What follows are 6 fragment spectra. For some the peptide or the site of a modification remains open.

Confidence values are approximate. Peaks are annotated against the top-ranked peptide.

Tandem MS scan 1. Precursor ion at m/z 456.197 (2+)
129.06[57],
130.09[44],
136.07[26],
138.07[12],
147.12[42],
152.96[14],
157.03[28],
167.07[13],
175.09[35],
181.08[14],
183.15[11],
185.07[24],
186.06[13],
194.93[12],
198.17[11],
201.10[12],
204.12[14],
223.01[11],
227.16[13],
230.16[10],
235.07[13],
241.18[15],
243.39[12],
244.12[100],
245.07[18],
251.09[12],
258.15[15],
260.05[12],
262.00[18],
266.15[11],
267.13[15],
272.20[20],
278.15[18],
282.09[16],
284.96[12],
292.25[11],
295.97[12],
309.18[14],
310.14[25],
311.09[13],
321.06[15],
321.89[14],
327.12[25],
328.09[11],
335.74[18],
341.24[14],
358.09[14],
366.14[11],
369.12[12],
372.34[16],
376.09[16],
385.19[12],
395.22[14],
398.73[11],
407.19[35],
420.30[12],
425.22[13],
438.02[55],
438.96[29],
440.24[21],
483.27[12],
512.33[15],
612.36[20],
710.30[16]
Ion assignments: [(147.12, "y1 +K"), (244.12, "y2 +P"), (425.22, "y3 +T[Phospho]"), (710.30, "y6 +GDL"), (129.06, "y1-H2O"), (440.24, "y4-H3PO4"), (612.36, "y6-H3PO4"), (185.07, "b2-NH3"), (241.18, "b3-H2O"), (327.12, "y3-H3PO4 or y5++"), (407.19, "precursor-H3PO4++")]
Putative peptide: SNGDLT[Phospho]PK
Confidence: almost certain
Modifications: phosphorylation on T6
Monoisotopic mass: 910.3797 Da
Intensity explained: 30%
Protein's organism: Mus musculus

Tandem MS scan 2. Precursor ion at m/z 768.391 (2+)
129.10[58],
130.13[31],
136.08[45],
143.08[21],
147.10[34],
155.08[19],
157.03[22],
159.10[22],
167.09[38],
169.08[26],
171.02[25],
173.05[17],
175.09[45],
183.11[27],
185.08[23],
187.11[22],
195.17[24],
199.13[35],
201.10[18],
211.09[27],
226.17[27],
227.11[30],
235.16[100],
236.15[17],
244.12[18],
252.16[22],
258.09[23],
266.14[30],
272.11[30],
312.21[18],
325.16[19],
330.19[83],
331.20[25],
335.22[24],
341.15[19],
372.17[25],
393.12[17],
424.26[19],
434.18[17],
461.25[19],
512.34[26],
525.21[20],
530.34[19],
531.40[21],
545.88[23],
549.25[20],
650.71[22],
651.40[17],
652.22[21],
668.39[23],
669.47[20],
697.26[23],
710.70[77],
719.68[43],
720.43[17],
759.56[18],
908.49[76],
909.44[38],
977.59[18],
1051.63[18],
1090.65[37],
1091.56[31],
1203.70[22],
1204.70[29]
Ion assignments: [(175.09, "y1 +R"), (908.49, "y9"), (235.16, "b2 +HP"), (461.25, "b4 +LL"), (157.03, "y1-H2O"), (977.59, "y10-H3PO4"), (1090.65, "y11-H3PO4"), (1203.70, "y12-H3PO4"), (330.19, "b3-H2O"), (530.34, "b5-H3PO4"), (697.26, "y6 or a6"), (719.68, "precursor-H3PO4++"), (759.56, "precursor-H2O++"), (909.44, "y9 isotope"), (1091.56, "y11-H3PO4 isotope")]
Putative peptide: HPLLS[Phospho]PGGPQSPLR
Confidence: almost certain
Modifications: phosphorylation on S5
Monoisotopic mass: 1534.7657 Da
Intensity explained: 32%
Protein's organism: Mus musculus

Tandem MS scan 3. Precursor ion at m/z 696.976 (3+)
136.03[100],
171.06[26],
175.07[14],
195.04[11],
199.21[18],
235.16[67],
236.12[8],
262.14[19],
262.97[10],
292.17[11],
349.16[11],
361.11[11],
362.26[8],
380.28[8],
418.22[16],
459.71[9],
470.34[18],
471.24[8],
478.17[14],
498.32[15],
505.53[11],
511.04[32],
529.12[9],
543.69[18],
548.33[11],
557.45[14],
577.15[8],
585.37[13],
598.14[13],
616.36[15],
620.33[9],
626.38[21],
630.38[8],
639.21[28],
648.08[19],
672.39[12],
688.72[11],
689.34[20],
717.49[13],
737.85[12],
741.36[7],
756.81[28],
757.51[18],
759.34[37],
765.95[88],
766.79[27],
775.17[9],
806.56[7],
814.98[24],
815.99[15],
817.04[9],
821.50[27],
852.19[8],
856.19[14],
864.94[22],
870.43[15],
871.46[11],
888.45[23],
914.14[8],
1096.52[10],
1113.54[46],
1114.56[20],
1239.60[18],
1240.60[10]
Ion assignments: [(175.07, "y1 +R"), (262.14, "y2 +S"), (361.11, "y3 +V"), (498.32, "y4 +H"), (585.37, "y5 +S"), (672.39, "y6 +S"), (759.34, "y7 +S"), (380.28, "y7++"), (888.45, "y8 +E"), (1113.54, "y10 +PQ"), (557.45, "y10++"), (737.85, "y13++ +HGS[Phospho]"), (814.98, "y15++ +PG"), (543.69, "y15+++"), (914.14, "y17++ +PT"), (639.21, "b18+++"), (741.36, "y7-H2O"), (870.43, "y8-H2O"), (1239.60, "y12-H3PO4"), (620.33, "y12-H3PO4++"), (717.49, "y14-H3PO4++"), (235.16, "a2"), (511.04, "y15-H3PO4+++ or y14+++"), (765.95, "y15-H3PO4++ or y14++"), (864.94, "b16++ or y17-H3PO4++"), (136.03, "immonium Y"), (871.46, "y8-H2O isotope"), (1114.56, "y10 isotope"), (1240.60, "y12-H3PO4 isotope")]
Putative peptide: VYPTPGHGS[Phospho]PQESSSHVSR
Confidence: almost certain
Modifications: phosphorylation on S9
Monoisotopic mass: 2087.9062 Da
Intensity explained: 60%
Protein's organism: Mus musculus

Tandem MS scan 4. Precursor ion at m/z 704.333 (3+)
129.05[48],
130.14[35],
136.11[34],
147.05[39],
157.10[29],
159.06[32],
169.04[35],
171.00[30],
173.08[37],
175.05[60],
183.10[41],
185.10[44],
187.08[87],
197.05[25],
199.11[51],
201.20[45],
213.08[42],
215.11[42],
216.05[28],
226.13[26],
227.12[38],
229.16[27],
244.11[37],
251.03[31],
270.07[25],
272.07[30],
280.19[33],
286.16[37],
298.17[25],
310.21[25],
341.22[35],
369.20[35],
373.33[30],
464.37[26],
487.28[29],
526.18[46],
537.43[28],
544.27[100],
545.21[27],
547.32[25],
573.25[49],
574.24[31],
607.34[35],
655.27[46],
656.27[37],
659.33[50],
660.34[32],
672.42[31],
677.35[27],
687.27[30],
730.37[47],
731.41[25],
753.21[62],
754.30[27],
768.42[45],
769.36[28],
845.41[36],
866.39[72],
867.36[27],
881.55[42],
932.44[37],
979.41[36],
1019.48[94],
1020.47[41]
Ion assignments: [(175.05, "y1 +R"), (487.28, "y4 +AIQ"), (544.27, "y5 +G"), (659.33, "y6 +D"), (730.37, "y7 +A"), (845.41, "y8 +D"), (932.44, "y9 +S"), (1019.48, "y10 +S"), (753.21, "b6"), (866.39, "b7 +L"), (979.41, "b8 +L"), (157.10, "y1-H2O"), (526.18, "b5-H3PO4"), (655.27, "b6-H3PO4"), (136.11, "immonium Y"), (545.21, "y5 isotope"), (731.41, "y7 isotope"), (754.30, "b6 isotope"), (867.36, "b7 isotope"), (1020.47, "y10 isotope")]
Putative peptide: HYGS[Phospho]VELLISSDADGAIQR
Confidence: almost certain
Modifications: phosphorylation on S4
Monoisotopic mass: 2109.9732 Da
Intensity explained: 37%
Protein's organism: Mus musculus

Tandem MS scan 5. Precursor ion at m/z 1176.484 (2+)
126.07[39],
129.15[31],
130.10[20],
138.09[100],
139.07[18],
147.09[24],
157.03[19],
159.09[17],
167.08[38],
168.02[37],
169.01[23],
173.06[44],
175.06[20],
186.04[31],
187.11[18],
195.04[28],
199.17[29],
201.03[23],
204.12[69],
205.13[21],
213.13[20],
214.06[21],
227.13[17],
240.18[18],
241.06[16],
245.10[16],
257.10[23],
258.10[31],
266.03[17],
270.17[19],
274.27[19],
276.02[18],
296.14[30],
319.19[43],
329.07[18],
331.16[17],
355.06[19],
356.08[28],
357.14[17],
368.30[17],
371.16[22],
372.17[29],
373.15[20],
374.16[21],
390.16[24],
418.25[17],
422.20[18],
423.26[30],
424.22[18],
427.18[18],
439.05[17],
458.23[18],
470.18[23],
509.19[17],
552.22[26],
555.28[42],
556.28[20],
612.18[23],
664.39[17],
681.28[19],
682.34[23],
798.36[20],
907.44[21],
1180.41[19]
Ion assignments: none
Putative peptide: none found

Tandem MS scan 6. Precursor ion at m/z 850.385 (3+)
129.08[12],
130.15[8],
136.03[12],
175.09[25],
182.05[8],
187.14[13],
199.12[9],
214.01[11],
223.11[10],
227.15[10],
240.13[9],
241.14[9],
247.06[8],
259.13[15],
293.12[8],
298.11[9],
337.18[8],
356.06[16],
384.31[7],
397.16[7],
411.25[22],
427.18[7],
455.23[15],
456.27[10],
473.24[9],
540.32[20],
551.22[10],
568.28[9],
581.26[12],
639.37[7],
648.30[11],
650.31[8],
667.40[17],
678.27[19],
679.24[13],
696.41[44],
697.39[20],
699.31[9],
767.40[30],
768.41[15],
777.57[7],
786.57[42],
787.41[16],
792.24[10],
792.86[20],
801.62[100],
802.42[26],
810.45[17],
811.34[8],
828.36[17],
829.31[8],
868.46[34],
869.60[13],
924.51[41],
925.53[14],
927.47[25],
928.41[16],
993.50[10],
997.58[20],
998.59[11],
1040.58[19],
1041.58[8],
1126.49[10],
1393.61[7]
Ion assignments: [(175.09, "y1 +R"), (411.25, "y3 +HV"), (540.32, "y4 +E"), (639.37, "y5 +V"), (696.41, "y6 +G"), (767.40, "y7 +A"), (384.31, "y7++"), (868.46, "y8 +T"), (997.58, "y9 +E"), (1126.49, "y10 +E"), (473.24, "b4"), (699.31, "b6 +PE"), (828.36, "b7 +E"), (927.47, "b8 +V"), (1040.58, "b9 +L"), (199.12, "b2-NH3"), (455.23, "b4-H2O"), (810.45, "b7-H2O"), (697.39, "y6 isotope"), (768.41, "y7 isotope"), (829.31, "b7 isotope"), (869.60, "y8 isotope"), (928.41, "b8 isotope"), (998.59, "y9 isotope"), (1041.58, "b9 isotope")]
Putative peptide: KSEQPEEVLSS[Phospho]EEETAGVEHVR
Confidence: about even
Also possible: KSEQPEEVLS[Phospho]SEEETAGVEHVR, about even
The peaks do not settle the modification site.
Protein's organism: Mus musculus

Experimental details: Species: Mus musculus. These spectra were measured on Orbitrap Fusion Lumos. MS2 resolution: low (0.5 m/z tolerance).